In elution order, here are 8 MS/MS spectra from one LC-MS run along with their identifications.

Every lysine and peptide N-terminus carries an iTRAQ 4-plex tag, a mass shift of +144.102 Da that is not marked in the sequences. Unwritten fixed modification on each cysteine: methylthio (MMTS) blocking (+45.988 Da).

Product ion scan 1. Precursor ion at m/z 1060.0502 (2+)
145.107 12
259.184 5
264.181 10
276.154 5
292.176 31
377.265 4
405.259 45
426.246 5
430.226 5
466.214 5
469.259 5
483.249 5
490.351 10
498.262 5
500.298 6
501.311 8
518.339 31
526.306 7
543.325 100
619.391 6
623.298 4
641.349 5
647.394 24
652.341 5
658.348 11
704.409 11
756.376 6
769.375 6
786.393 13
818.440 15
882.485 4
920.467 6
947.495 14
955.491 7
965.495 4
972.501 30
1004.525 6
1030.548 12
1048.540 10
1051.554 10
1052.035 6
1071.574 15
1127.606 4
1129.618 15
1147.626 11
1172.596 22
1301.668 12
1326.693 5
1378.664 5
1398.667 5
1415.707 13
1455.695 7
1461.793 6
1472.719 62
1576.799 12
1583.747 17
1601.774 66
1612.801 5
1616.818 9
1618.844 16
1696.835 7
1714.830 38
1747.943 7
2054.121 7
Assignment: FLIEGNETVWQDGPLTR (confidence 0.99)
Precursor mass error: -0.4 ppm | Matched intensity: 78% | Bond coverage: 11 of 16 | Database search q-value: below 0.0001 | Residues whose order the peaks leave open: W10-Q11, G13-R17
Peaks accounted for:
145.107 12 none
259.184 5 none
264.181 10 a1
276.154 5 none
292.176 31 b1
377.265 4 a2
405.259 45 b2
426.246 5 none
430.226 5 none
466.214 5 none
469.259 5 none
483.249 5 none
490.351 10 a3
498.262 5 none
500.298 6 none
501.311 8 none
518.339 31 b3
526.306 7 y5-NH3
543.325 100 y5
619.391 6 a4
623.298 4 none
641.349 5 none
647.394 24 b4
652.341 5 none
658.348 11 y6
704.409 11 b5
756.376 6 none
769.375 6 y7-NH3
786.393 13 none
818.440 15 b6
882.485 4 none
920.467 6 none
947.495 14 b7
955.491 7 none
965.495 4 none
972.501 30 y8
1004.525 6 none
1030.548 12 b8-H2O
1048.540 10 b8
1051.554 10 precursor-NH3++
1052.035 6 none
1071.574 15 y9
1127.606 4 none
1129.618 15 b9-H2O
1147.626 11 b9
1172.596 22 y10
1301.668 12 y11
1326.693 5 none
1378.664 5 none
1398.667 5 y12-NH3
1415.707 13 y12
1455.695 7 y13-NH3
1461.793 6 none
1472.719 62 y13
1576.799 12 b12
1583.747 17 y14-H2O
1601.774 66 y14
1612.801 5 none
1616.818 9 none
1618.844 16 none
1696.835 7 y15-H2O
1714.830 38 y15
1747.943 7 none
2054.121 7 none

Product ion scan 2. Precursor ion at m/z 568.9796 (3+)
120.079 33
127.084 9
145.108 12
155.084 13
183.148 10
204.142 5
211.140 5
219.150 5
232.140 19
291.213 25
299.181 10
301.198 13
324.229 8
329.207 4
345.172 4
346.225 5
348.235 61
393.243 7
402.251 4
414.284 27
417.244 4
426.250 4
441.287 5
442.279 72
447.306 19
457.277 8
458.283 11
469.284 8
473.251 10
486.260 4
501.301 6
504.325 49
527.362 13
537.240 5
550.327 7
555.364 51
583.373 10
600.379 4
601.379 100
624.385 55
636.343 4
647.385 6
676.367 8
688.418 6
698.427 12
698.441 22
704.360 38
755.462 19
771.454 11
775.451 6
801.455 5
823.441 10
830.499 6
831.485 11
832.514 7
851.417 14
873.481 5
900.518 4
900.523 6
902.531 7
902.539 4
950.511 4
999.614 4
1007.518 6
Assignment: SPILCFVGPPGVGK (confidence 0.99)
Precursor mass error: -10.4 ppm | Matched intensity: 63% | Bond coverage: 12 of 13 | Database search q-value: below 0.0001 | Residues whose order the peaks leave open: P2-I3
Peaks accounted for:
120.079 33 imm. F
127.084 9 none
145.108 12 cleaved tag
155.084 13 none
183.148 10 none
204.142 5 none
211.140 5 none
219.150 5 none
232.140 19 b1
291.213 25 y1
299.181 10 none
301.198 13 y5++
324.229 8 internal PIL
329.207 4 none
345.172 4 none
346.225 5 none
348.235 61 y2
393.243 7 none
402.251 4 none
414.284 27 a3
417.244 4 none
426.250 4 none
441.287 5 none
442.279 72 b3
447.306 19 y3
457.277 8 none
458.283 11 none
469.284 8 none
473.251 10 none
486.260 4 none
501.301 6 y9++
504.325 49 y4
527.362 13 none
537.240 5 none
550.327 7 none
555.364 51 b4
583.373 10 none
600.379 4 none
601.379 100 y5
624.385 55 none
636.343 4 none
647.385 6 none
676.367 8 a5
688.418 6 none
698.427 12 y6
698.441 22 none
704.360 38 b5
755.462 19 y7
771.454 11 none
775.451 6 none
801.455 5 none
823.441 10 none
830.499 6 none
831.485 11 none
832.514 7 none
851.417 14 b6
873.481 5 none
900.518 4 none
900.523 6 none
902.531 7 none
902.539 4 none
950.511 4 b7
999.614 4 none
1007.518 6 b8

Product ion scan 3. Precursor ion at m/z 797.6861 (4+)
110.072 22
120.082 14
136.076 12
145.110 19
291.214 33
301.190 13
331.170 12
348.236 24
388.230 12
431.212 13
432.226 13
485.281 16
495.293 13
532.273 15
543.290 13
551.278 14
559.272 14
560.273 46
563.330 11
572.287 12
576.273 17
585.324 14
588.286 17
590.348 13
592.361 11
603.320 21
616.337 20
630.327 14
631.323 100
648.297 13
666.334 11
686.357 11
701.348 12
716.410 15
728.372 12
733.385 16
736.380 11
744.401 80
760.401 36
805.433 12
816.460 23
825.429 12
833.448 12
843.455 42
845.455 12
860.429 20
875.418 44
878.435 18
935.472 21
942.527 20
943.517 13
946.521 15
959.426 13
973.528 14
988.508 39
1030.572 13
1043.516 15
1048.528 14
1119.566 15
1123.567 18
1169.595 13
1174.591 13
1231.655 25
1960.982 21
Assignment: GETQALVVATLGTKGDEQIIDALQGESR (confidence 0.90)
Precursor mass error: +5.6 ppm | Matched intensity: 41% | Bond coverage: 12 of 27 | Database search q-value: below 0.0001 | Residues whose order the peaks leave open: G1-E2, A9-L11, G12-I19, A22-L23, Q24-R28
Peaks accounted for:
110.072 22 none
120.082 14 none
136.076 12 none
145.110 19 cleaved tag
291.214 33 none
301.190 13 none
331.170 12 b2
348.236 24 none
388.230 12 none
431.212 13 none
432.226 13 b3
485.281 16 none
495.293 13 none
532.273 15 none
543.290 13 none
551.278 14 none
559.272 14 none
560.273 46 b4
563.330 11 none
572.287 12 none
576.273 17 y5
585.324 14 none
588.286 17 none
590.348 13 none
592.361 11 none
603.320 21 a5
616.337 20 none
630.327 14 none
631.323 100 b5
648.297 13 none
666.334 11 none
686.357 11 none
701.348 12 none
716.410 15 none
728.372 12 y13-H2O++
733.385 16 none
736.380 11 none
744.401 80 b6
760.401 36 y7
805.433 12 none
816.460 23 none
825.429 12 none
833.448 12 none
843.455 42 b7
845.455 12 none
860.429 20 none
875.418 44 y8
878.435 18 none
935.472 21 none
942.527 20 b8
943.517 13 none
946.521 15 none
959.426 13 none
973.528 14 none
988.508 39 y9
1030.572 13 none
1043.516 15 none
1048.528 14 none
1119.566 15 none
1123.567 18 none
1169.595 13 none
1174.591 13 none
1231.655 25 none
1960.982 21 y17

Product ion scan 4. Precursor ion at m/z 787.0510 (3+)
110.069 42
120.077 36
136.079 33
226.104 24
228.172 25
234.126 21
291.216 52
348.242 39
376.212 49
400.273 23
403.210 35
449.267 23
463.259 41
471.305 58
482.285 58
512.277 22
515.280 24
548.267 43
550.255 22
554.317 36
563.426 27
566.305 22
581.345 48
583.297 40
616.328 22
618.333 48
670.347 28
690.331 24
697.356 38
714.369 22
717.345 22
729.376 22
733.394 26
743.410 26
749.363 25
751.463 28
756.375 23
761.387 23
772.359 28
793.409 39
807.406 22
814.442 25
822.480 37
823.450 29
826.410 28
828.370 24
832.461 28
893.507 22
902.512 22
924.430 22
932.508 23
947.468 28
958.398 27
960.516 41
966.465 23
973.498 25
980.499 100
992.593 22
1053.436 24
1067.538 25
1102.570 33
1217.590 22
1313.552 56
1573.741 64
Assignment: AALAM[Oxidation]LTQGYAQPADFFVER (confidence 0.90)
Precursor mass error: -20.7 ppm | Matched intensity: 14% | Bond coverage: 6 of 19 | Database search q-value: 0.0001 | Residues whose order the peaks leave open: A1-L3, L6-T7, G9-D15, F16-R20
Peaks accounted for:
110.069 42 none
120.077 36 imm. F
136.079 33 none
226.104 24 none
228.172 25 none
234.126 21 none
291.216 52 none
348.242 39 none
376.212 49 none
400.273 23 b3
403.210 35 none
449.267 23 none
463.259 41 none
471.305 58 b4
482.285 58 none
512.277 22 none
515.280 24 none
548.267 43 none
550.255 22 none
554.317 36 none
563.426 27 none
566.305 22 none
581.345 48 none
583.297 40 none
616.328 22 none
618.333 48 b5
670.347 28 none
690.331 24 none
697.356 38 y5
714.369 22 none
717.345 22 none
729.376 22 none
733.394 26 none
743.410 26 none
749.363 25 none
751.463 28 none
756.375 23 none
761.387 23 none
772.359 28 none
793.409 39 none
807.406 22 none
814.442 25 b7-H2O
822.480 37 none
823.450 29 none
826.410 28 none
828.370 24 none
832.461 28 b7
893.507 22 none
902.512 22 none
924.430 22 none
932.508 23 none
947.468 28 none
958.398 27 none
960.516 41 b8
966.465 23 none
973.498 25 none
980.499 100 none
992.593 22 none
1053.436 24 none
1067.538 25 none
1102.570 33 none
1217.590 22 none
1313.552 56 none
1573.741 64 none

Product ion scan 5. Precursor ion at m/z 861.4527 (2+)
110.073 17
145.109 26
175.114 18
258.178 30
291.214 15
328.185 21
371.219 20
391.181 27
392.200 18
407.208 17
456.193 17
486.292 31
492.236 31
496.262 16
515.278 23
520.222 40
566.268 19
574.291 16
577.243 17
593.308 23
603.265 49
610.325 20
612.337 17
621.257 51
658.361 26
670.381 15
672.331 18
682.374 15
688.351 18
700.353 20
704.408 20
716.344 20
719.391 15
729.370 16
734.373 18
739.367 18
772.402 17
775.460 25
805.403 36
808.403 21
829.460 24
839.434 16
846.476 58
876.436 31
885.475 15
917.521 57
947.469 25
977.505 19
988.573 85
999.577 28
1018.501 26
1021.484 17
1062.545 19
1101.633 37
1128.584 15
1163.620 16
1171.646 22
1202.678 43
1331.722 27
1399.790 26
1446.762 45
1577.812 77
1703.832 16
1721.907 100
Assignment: MDETIAAAAILATMR (confidence 0.99)
Precursor mass error: -3.8 ppm | Matched intensity: 51% | Bond coverage: 10 of 14 | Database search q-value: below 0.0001 | Residues whose order the peaks leave open: I10-A12, T13-R15
Peaks accounted for:
110.073 17 none
145.109 26 cleaved tag
175.114 18 none
258.178 30 none
291.214 15 none
328.185 21 none
371.219 20 none
391.181 27 b2
392.200 18 none
407.208 17 y3
456.193 17 none
486.292 31 none
492.236 31 none
496.262 16 none
515.278 23 none
520.222 40 b3
566.268 19 none
574.291 16 y5-NH3
577.243 17 none
593.308 23 none
603.265 49 b4-H2O
610.325 20 none
612.337 17 none
621.257 51 b4
658.361 26 none
670.381 15 none
672.331 18 none
682.374 15 none
688.351 18 none
700.353 20 none
704.408 20 y6
716.344 20 b5-H2O
719.391 15 none
729.370 16 none
734.373 18 none
739.367 18 none
772.402 17 none
775.460 25 y7
805.403 36 b6
808.403 21 none
829.460 24 y8-NH3
839.434 16 none
846.476 58 y8
876.436 31 b7
885.475 15 none
917.521 57 y9
947.469 25 b8
977.505 19 none
988.573 85 y10
999.577 28 none
1018.501 26 b9
1021.484 17 none
1062.545 19 none
1101.633 37 y11
1128.584 15 none
1163.620 16 none
1171.646 22 none
1202.678 43 y12
1331.722 27 y13
1399.790 26 none
1446.762 45 y14
1577.812 77 none
1703.832 16 none
1721.907 100 precursor

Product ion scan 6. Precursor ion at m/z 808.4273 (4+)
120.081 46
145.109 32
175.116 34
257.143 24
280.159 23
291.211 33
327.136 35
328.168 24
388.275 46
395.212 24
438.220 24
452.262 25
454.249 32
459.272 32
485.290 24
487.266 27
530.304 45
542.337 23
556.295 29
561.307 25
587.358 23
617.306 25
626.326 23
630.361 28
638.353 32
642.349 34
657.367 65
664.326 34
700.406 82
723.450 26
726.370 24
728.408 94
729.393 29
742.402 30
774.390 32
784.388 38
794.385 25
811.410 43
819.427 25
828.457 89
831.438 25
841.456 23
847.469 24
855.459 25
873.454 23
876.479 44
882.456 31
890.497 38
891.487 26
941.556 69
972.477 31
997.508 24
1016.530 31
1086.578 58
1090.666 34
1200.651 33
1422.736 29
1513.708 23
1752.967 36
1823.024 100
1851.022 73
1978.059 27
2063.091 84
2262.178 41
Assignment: VRPVEAFRPWTPAGAAPDNILQAVAGGAVR (confidence 0.90)
Precursor mass error: -24.5 ppm | Matched intensity: 34% | Bond coverage: 11 of 29 | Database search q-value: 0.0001 | Residues whose order the peaks leave open: V1-A15, A23-V24, G26-V29
Peaks accounted for:
120.081 46 imm. F
145.109 32 cleaved tag
175.116 34 y1
257.143 24 y6-NH3++
280.159 23 none
291.211 33 none
327.136 35 none
328.168 24 none
388.275 46 none
395.212 24 none
438.220 24 none
452.262 25 none
454.249 32 none
459.272 32 y5
485.290 24 none
487.266 27 none
530.304 45 y6
542.337 23 none
556.295 29 none
561.307 25 none
587.358 23 none
617.306 25 none
626.326 23 none
630.361 28 none
638.353 32 none
642.349 34 y13++
657.367 65 none
664.326 34 none
700.406 82 y8
723.450 26 none
726.370 24 b19+++
728.408 94 none
729.393 29 none
742.402 30 none
774.390 32 none
784.388 38 none
794.385 25 none
811.410 43 none
819.427 25 none
828.457 89 y9
831.438 25 none
841.456 23 none
847.469 24 none
855.459 25 none
873.454 23 none
876.479 44 none
882.456 31 none
890.497 38 b15++
891.487 26 none
941.556 69 y10
972.477 31 none
997.508 24 none
1016.530 31 none
1086.578 58 none
1090.666 34 none
1200.651 33 none
1422.736 29 none
1513.708 23 none
1752.967 36 none
1823.024 100 a16
1851.022 73 b16
1978.059 27 none
2063.091 84 b18
2262.178 41 none

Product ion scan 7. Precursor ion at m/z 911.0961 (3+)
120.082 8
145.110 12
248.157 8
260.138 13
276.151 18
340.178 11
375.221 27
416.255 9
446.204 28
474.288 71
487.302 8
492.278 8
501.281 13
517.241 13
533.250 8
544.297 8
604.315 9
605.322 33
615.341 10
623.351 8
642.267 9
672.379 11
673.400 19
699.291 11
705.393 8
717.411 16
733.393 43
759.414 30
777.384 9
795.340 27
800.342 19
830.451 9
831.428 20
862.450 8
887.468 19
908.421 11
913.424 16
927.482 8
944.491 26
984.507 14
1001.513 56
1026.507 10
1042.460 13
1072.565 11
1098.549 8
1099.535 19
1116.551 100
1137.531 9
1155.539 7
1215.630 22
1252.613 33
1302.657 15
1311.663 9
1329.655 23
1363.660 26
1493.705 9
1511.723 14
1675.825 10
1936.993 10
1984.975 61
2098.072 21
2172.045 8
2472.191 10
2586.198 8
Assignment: DADAYDLMGAFDWDQRPQGFRI (confidence 0.90)
Precursor mass error: +1.7 ppm | Matched intensity: 23% | Bond coverage: 8 of 21 | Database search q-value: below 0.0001 | Residues whose order the peaks leave open: A2-D3, M8-D14, Q15-R16, P17-I22
Peaks accounted for:
120.082 8 imm. F
145.110 12 cleaved tag
248.157 8 none
260.138 13 b1
276.151 18 none
340.178 11 none
375.221 27 none
416.255 9 none
446.204 28 b3
474.288 71 y4-H2O
487.302 8 none
492.278 8 none
501.281 13 y8++
517.241 13 b4
533.250 8 none
544.297 8 none
604.315 9 none
605.322 33 none
615.341 10 none
623.351 8 none
642.267 9 none
672.379 11 none
673.400 19 none
699.291 11 none
705.393 8 none
717.411 16 y6
733.393 43 none
759.414 30 none
777.384 9 none
795.340 27 b6
800.342 19 none
830.451 9 none
831.428 20 none
862.450 8 none
887.468 19 none
908.421 11 b7
913.424 16 none
927.482 8 none
944.491 26 none
984.507 14 none
1001.513 56 none
1026.507 10 y17++
1042.460 13 none
1072.565 11 none
1098.549 8 none
1099.535 19 y18-NH3++
1116.551 100 none
1137.531 9 none
1155.539 7 none
1215.630 22 none
1252.613 33 none
1302.657 15 none
1311.663 9 none
1329.655 23 none
1363.660 26 none
1493.705 9 none
1511.723 14 none
1675.825 10 y14-NH3
1936.993 10 y16
1984.975 61 none
2098.072 21 none
2172.045 8 none
2472.191 10 y21
2586.198 8 none

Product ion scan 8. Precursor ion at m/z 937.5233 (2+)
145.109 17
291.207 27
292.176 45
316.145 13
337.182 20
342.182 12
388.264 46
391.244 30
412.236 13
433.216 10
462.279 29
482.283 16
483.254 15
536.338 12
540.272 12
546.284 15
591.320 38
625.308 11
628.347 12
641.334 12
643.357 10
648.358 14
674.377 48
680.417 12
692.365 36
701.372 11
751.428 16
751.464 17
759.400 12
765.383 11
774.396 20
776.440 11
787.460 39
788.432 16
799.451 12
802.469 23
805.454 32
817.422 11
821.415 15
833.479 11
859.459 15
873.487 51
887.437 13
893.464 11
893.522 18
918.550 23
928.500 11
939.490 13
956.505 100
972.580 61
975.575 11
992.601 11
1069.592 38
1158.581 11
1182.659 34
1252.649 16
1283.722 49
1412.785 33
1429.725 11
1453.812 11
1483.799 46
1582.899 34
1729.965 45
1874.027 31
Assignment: FVAETLIPALEELER (confidence 0.99)
Precursor mass error: +0.1 ppm | Matched intensity: 48% | Bond coverage: 9 of 14 | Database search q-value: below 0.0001 | Residues whose order the peaks leave open: A9-E11, E12-R15
Peaks accounted for:
145.109 17 cleaved tag
291.207 27 none
292.176 45 b1
316.145 13 none
337.182 20 none
342.182 12 none
388.264 46 none
391.244 30 b2
412.236 13 none
433.216 10 none
462.279 29 b3
482.283 16 none
483.254 15 none
536.338 12 none
540.272 12 none
546.284 15 y4
591.320 38 b4
625.308 11 none
628.347 12 none
641.334 12 none
643.357 10 none
648.358 14 none
674.377 48 none
680.417 12 none
692.365 36 b5
701.372 11 none
751.428 16 none
751.464 17 none
759.400 12 none
765.383 11 none
774.396 20 none
776.440 11 none
787.460 39 b6-H2O
788.432 16 none
799.451 12 none
802.469 23 none
805.454 32 b6
817.422 11 none
821.415 15 none
833.479 11 none
859.459 15 y7
873.487 51 none
887.437 13 none
893.464 11 none
893.522 18 none
918.550 23 b7
928.500 11 precursor-H2O++
939.490 13 y8-NH3
956.505 100 y8
972.580 61 none
975.575 11 none
992.601 11 none
1069.592 38 y9
1158.581 11 none
1182.659 34 y10
1252.649 16 none
1283.722 49 y11
1412.785 33 y12
1429.725 11 none
1453.812 11 none
1483.799 46 y13
1582.899 34 y14
1729.965 45 none
1874.027 31 precursor

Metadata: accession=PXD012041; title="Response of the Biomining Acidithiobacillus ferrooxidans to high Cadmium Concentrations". The biological source of the sample is Acidithiobacillus ferrooxidans ATCC 53993. Peptides were produced with trypsin as the protease. Instrument = TripleTOF 5600.